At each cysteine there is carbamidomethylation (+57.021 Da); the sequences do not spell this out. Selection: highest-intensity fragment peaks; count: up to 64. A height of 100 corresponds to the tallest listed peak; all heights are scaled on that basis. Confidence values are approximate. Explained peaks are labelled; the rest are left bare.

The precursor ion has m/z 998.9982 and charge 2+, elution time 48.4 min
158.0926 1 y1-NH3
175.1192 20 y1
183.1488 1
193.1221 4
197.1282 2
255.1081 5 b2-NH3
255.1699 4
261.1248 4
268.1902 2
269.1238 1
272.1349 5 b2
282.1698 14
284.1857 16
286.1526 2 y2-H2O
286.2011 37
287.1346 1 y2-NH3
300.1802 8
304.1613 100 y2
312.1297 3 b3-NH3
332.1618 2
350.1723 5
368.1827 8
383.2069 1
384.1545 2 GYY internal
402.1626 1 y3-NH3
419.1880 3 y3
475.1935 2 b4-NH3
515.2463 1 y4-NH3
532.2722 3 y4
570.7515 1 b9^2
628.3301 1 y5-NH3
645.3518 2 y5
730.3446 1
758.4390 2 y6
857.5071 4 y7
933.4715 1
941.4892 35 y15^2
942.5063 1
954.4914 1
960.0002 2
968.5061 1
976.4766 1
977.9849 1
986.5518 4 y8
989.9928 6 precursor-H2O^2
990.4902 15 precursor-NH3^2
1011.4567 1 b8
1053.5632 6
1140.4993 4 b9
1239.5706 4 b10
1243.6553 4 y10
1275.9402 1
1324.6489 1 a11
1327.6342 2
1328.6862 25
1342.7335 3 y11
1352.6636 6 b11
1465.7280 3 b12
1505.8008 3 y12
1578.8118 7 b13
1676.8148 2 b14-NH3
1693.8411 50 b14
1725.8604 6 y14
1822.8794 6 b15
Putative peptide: DRGYYVQEEVLLLDER
Confidence in the match: confident, 99%
Chemical formula: C88H137N23O30; Monoisotopic mass: 1995.9902 Da; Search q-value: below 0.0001; Protein: TonB-dependent receptor (MXAN_4746, Q1D365); Protein's organism: Myxococcus xanthus

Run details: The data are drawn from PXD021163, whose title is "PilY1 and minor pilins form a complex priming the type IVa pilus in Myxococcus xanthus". The sample material stems from Myxococcus xanthus DK 1622. Conditions of this sample: strain: DK1622 derivative. The protein sample was treated with trypsin for digestion. The experiment used Q Exactive as its mass spectrometer.